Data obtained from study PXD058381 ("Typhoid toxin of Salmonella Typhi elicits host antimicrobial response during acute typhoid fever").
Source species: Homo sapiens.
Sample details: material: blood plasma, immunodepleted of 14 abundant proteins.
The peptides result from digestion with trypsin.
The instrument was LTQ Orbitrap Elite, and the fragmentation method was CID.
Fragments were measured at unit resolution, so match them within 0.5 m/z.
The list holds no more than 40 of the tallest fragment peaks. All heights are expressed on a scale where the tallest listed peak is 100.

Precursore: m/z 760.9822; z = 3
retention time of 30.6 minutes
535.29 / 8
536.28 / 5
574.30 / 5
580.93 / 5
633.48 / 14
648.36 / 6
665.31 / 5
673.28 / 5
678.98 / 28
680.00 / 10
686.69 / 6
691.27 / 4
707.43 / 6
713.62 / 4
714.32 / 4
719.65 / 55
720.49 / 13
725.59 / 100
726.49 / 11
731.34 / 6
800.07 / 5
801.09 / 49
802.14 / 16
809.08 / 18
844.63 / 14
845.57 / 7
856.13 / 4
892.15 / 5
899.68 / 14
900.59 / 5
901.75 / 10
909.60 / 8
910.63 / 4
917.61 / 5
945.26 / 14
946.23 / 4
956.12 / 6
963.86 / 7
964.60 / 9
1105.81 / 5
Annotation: none
Peptide call: unidentified